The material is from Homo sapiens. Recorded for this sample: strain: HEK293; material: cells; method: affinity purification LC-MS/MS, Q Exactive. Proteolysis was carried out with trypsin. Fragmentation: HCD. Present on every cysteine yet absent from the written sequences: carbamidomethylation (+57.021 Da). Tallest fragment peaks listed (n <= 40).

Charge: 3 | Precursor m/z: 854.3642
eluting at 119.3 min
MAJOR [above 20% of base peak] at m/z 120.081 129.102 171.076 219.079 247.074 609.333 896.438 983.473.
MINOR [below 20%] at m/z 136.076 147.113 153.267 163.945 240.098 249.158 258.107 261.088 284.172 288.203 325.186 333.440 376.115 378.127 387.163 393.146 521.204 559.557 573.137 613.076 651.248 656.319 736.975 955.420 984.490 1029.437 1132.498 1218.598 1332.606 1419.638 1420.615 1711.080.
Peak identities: 147.113 -> y1 +K, 284.172 -> y2 +H, 609.333 -> y5 +PEV, 896.438 -> y8 +GTE, 983.473 -> y9 +S, 1332.606 -> y12 +DSF, 1419.638 -> y13 +S, 955.420 -> y17++, 247.074 -> b2 +DM, 376.115 -> b3 +E, 651.248 -> b5 +QF, 129.102 -> y1-H2O, 219.079 -> a2, 240.098 -> int(EQ-H2O), 258.107 -> int(EQ), 261.088 -> int(ME), 378.127 -> int(FDD), 120.081 -> imm(F)
Top hit: DMEQFFDDLSDSFSGTEPEVHK picked at isotope +1, 0.90
PTMs: none | Formula: C111H158N26O42S | Calculated mass: 2559.0748 Da | Backbone bonds with an ion: 10 of 21 | Taxon: Homo sapiens